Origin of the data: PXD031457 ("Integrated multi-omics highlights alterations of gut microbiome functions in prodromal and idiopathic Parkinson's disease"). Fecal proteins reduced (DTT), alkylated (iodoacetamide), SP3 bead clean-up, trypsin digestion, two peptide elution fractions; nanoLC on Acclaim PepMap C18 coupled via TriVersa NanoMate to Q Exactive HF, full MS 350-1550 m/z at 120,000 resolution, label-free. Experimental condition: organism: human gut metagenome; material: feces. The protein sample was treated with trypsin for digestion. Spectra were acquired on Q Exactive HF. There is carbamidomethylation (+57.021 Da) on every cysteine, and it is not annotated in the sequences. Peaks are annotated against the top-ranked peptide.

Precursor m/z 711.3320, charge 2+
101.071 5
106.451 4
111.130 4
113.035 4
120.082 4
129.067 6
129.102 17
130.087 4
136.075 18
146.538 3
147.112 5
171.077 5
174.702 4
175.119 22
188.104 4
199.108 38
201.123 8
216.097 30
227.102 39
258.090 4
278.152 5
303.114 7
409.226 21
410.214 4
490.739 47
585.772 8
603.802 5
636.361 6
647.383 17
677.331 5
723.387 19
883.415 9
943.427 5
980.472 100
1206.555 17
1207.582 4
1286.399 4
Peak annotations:
- y1 +R, 175.12
- y3 +PH, 409.23
- y5 +LN, 636.36
- y6 +S, 723.39
- y7 +C, 883.42
- y8 +P, 980.47
- y8^2, 490.74
- y10 +PE, 1206.56
- b2 +TN, 216.10
- a2, 188.10
- int PE-CO, 199.11
- int SL, 201.12
- int PE, 227.10
- int PC, 258.09
Call: TNPEPCSLNPHR
ID confidence: near certain
Modified residues: only the fixed ones | Explained intensity: 71% | Cleavages seen: 7 of 11 | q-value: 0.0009 | Peptide ends: one end was not made by the enzyme | Residues whose order the peaks leave open: T1-N2, P3-E4, L8-N9, P10-H11